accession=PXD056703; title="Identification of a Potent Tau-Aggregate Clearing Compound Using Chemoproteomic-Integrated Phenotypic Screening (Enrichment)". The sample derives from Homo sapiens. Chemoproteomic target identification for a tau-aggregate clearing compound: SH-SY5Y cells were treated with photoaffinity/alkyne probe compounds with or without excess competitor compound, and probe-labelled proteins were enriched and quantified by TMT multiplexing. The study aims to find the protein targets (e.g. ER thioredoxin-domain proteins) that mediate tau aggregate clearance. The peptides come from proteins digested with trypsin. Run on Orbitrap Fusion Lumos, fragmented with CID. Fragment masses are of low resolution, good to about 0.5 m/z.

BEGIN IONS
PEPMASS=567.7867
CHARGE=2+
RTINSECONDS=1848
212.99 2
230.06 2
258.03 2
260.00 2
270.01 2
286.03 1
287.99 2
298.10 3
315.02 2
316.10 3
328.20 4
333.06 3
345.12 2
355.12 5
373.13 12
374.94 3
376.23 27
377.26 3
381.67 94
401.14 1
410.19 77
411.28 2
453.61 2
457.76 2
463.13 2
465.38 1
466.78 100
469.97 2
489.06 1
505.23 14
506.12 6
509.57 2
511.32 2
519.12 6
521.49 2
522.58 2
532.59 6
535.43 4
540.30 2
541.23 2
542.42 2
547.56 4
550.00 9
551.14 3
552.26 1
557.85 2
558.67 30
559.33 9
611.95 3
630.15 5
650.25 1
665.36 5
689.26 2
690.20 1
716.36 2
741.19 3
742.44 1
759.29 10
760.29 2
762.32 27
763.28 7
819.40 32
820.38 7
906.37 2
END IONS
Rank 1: SDLGPC[Carbamidomethyl]EK[TMT6plex]
P(correct): 99%
Molecular formula: C44[13C]4H80N11[15N]O17S | Calculated monoisotopic mass: 1133.5590 Da | Precursor mass error: -0.1 ppm | Bonds covered: 6 of 7 | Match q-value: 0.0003 | Source protein: Luc7-like protein 3 (LUC7L3, O95232) | Protein positions: 53-60 | Organism: Homo sapiens | Observed mass: 1133.559 Da | Residues whose order the peaks leave open: S1-D2
Peaks accounted for:
b3-18	298.10
b3	316.10
b4-18	355.12
b4	373.13
y1	376.23
y1 13C	377.26
y4^2+	381.67
y5^2+	410.19
y6^2+	466.78
y2	505.23
y2 13C	506.12
p-18^2+	558.67
b6	630.15
y3	665.36
b7-18	741.19
b7	759.29
b7 13C	760.29
y4	762.32
y4 13C	763.28
y5	819.40
y5 13C	820.38